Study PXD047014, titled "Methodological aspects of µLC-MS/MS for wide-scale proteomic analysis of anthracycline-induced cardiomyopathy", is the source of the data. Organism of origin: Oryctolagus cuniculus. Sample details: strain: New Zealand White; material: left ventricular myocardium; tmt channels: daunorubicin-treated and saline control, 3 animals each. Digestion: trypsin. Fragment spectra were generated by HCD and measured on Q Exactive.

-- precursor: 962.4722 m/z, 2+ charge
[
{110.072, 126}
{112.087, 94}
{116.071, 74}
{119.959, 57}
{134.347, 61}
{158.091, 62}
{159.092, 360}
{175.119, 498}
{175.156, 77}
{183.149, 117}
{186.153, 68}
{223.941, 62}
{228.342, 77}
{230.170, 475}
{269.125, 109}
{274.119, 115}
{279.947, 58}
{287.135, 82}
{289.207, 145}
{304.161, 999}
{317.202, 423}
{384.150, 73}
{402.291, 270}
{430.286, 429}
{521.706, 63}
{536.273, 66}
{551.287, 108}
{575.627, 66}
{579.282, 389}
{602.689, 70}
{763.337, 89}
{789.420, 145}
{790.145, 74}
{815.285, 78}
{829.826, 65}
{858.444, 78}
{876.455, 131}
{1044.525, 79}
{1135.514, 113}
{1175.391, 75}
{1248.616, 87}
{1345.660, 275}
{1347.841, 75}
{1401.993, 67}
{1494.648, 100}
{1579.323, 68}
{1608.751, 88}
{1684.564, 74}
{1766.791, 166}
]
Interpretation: (+229.16)-SLC(+45.99)PISWVSAWDER - near certain
PTMs: a TMT 6/10/11-plex tag on the N-terminus and methylthio (MMTS) blocking on C3
Calculated mass: 1922.9222 Da
Precursor mass error: +4.0 ppm
Cleavages seen: 8 of 13
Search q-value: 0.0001
Neutral mass: 1922.930 Da
Residues the ladder does not order: P4-I5, W7-V8, S9-D12
Explained peaks: 112.087 [immonium R-NH3] | 158.091 [y1-NH3] | 159.092 [immonium W] | 175.119 [y1] | 230.170 [cleaved tag] | 274.119 [internal-SW] | 287.135 [y2-NH3] | 289.207 [a1] | 304.161 [y2] | 317.202 [b1] | 402.291 [a2] | 430.286 [b2] | 551.287 [a3] | 579.282 [b3] | 763.337 [y6] | 789.420 [b5] | 858.444 [b6-H2O] | 876.455 [b6] | 1044.525 [b7-H2O] | 1135.514 [y9] | 1345.660 [y11] | 1494.648 [y12]